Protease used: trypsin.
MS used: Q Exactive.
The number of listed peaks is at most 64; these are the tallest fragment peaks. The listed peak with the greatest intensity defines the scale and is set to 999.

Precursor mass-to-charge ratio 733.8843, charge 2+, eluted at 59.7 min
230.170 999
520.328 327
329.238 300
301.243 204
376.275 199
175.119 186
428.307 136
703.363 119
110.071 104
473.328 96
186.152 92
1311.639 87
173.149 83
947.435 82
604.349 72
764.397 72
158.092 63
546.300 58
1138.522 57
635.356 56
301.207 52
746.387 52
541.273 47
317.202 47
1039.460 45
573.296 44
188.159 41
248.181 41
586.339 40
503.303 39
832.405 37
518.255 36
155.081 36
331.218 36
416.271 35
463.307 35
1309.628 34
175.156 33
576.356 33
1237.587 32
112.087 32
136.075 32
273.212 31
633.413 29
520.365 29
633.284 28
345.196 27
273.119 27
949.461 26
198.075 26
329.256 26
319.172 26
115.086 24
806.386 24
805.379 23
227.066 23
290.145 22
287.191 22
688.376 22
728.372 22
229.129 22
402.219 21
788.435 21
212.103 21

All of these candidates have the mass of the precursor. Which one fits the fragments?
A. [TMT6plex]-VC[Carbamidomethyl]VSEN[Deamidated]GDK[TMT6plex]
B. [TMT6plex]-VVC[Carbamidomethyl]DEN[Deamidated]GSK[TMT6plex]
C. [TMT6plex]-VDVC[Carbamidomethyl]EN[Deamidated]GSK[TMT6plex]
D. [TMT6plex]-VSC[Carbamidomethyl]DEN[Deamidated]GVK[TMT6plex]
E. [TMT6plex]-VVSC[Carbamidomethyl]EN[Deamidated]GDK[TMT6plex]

[TMT6plex]-VVC[Carbamidomethyl]DEN[Deamidated]GSK[TMT6plex], labeled B.

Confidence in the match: firm
Peak annotations:
230.170 → intact tag
301.243 → a1
329.238 → b1
376.275 → y1
428.307 → b2
463.307 → y2
503.303 → y3-17
520.328 → y3
635.356 → y4
703.363 → b4
746.387 → y5-18
764.397 → y5
832.405 → b5
947.435 → b6
1039.460 → y7
1138.522 → y8